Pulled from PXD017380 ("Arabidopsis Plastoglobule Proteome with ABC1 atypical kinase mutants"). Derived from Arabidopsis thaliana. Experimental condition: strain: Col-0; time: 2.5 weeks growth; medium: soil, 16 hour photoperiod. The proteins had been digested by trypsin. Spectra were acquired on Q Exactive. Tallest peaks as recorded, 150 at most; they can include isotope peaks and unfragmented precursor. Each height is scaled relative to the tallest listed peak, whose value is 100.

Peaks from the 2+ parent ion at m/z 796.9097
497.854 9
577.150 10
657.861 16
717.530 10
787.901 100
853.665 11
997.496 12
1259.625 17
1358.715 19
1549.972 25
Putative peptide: HPVYVSQGSYTNIK
Conf.: toss-up
Other contenders: -
Neutral mass: 1591.805 Da
Peak annotations:
| m/z | ion |
|---|---|
| 787.901 | parent-H2O 2+ |
| 997.496 | y9 |
| 1259.625 | y11 |
| 1358.715 | y12 |